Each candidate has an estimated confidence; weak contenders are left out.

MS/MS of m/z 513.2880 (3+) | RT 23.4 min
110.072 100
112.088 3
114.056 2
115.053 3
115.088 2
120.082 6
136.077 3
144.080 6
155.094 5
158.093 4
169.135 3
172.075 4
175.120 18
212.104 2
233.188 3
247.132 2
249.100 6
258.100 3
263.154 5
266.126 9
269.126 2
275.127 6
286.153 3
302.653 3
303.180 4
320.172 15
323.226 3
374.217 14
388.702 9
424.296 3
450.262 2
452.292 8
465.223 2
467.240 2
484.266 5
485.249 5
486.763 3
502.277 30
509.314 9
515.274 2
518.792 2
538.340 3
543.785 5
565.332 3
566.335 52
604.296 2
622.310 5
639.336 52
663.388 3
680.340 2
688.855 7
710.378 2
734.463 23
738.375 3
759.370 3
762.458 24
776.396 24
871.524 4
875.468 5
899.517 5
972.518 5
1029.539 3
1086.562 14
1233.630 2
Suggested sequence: (tmtpro)-FGGPVHHQAQR (99%)
Modified residues: a TMTpro tag on the N-terminus
Molecular formula: C62[13C]7H105N21[15N]2O17
Precursor error: +12.2 ppm
Share of listed intensity explained: 79%
Cleavages seen: 10 of 10
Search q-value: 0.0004
Organism: Mus musculus
Ions assigned:
Imm-H	110.072
Imm-R-NH3	112.088
Imm-F	120.082
y1-NH3	158.093
y1	175.120
int GGP	212.104
int HH-CO	247.132
int HQ	266.126
int HH	275.127
y2-NH3	286.153
y2	303.180
y5²⁺	320.172
y3	374.217
y6²⁺	388.702
b6²⁺	450.262
int HQAQ	465.223
y4-H2O	484.266
y4-NH3	485.249
y8²⁺	486.763
y4	502.277
y9²⁺	515.274
b7²⁺	518.792
a3	538.340
y10²⁺	543.785
b3	566.335
y5-NH3	622.310
y5	639.336
b4	663.388
y6-NH3	759.370
b5	762.458
y6	776.396
y7	875.468
b6	899.517
y8	972.518
y9	1029.539
y10	1086.562

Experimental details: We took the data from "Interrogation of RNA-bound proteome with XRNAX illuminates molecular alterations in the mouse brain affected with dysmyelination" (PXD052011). In terms of species, the sample is from Mus musculus. Proteolysis: trypsin. The measurements used Q Exactive HF-X as the mass spectrometer and HCD for fragmentation.